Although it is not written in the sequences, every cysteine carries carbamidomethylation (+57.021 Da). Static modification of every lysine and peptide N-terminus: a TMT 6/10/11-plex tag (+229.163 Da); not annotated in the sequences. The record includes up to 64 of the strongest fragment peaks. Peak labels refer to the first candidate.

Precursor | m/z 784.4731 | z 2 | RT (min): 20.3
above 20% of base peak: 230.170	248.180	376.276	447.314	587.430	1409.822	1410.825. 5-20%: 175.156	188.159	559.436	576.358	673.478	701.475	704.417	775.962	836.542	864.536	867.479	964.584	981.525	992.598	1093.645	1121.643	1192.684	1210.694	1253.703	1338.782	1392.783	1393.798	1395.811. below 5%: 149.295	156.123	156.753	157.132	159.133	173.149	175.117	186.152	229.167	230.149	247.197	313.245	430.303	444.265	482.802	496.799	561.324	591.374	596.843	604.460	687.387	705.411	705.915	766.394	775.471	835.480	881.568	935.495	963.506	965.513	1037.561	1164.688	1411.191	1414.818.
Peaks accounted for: 230.170: whole tag, 376.276: y1, 447.314: y2, 496.799: b4(2+), 559.436: a1, 561.324: b5(2+), 576.358: y3, 587.430: b1, 596.843: b6(2+), 673.478: a2, 687.387: y4-NH3, 701.475: b2, 704.417: y4, 775.471: precursor-H2O(2+), 775.962: precursor-NH3(2+), 836.542: a3, 864.536: b3, 867.479: y5, 963.506: y6-H2O, 981.525: y6, 992.598: b4, 1093.645: a5, 1121.643: b5, 1164.688: a6, 1192.684: b6
Shortlist: {"KNYQEAK": "99%"}
Explained intensity: 59%
Bond coverage: 6 of 6
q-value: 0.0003
Order not shown by the fragments: none

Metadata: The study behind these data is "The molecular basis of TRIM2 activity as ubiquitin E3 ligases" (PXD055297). Organisms in this study: Homo sapiens and Mus musculus. Sample conditions: method: TMT isobaric labelling, high pH reversed-phase fractionation, nanoLC-MS/MS DDA; fraction: fraction 3. Digestion: trypsin. Fragmentation type: HCD.